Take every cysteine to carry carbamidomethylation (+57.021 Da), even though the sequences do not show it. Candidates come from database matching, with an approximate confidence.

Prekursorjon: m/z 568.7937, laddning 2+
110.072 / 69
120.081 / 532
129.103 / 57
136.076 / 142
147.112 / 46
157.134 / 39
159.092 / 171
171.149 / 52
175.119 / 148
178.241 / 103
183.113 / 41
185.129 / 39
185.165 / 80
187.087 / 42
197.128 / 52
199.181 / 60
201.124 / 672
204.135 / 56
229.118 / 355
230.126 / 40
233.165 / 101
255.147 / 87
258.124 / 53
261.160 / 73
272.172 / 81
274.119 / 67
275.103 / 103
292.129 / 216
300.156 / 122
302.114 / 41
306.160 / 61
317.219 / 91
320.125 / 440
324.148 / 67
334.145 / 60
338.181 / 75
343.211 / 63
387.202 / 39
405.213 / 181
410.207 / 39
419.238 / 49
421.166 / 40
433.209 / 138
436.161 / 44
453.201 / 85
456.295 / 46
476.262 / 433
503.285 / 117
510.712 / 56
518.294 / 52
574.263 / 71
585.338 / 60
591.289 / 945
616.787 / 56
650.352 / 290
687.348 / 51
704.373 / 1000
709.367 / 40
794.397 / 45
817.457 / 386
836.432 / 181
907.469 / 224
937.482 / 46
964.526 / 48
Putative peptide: DGFLLDGFPR
Probability: 0.99
Runners-up: -
Mods: none
Elemental formula: C53H77N13O15
Monoisotopic mass: 1135.5662 Da
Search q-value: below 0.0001
Protein: Adenylate kinase (adk, A0A1J5NL49)
Residues: 79-88
Protein's organism: Neomoorella thermoacetica
Annotated peaks: 120.081 = imm. F | 175.119 = y1 | 233.165 = internal-FL-CO | 255.147 = y2-NH3 | 261.160 = internal-FL | 272.172 = y2 | 292.129 = a3 | 302.114 = b3-H2O | 320.125 = b3 | 405.213 = a4 | 419.238 = y3 | 433.209 = b4 | 476.262 = y4 | 574.263 = y5-NH3 | 591.289 = y5 | 687.348 = y6-NH3 | 704.373 = y6 | 817.457 = y7 | 964.526 = y8
Probable co-eluting peptide: DLAWFGELGK, 2+, precursor 568.29. Ions: 147.112 = y1 | 204.135 = y2 | 229.118 = b2 | 300.156 = b3 | 317.219 = y3 | 503.285 = y5 | 650.352 = y6 | 836.432 = y7 | 907.469 = y8

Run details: Species sampled: Moorella thermoacetica ATCC 39073. Digestion was done with trypsin. The measurements used Orbitrap Fusion Lumos as the mass spectrometer and HCD for fragmentation.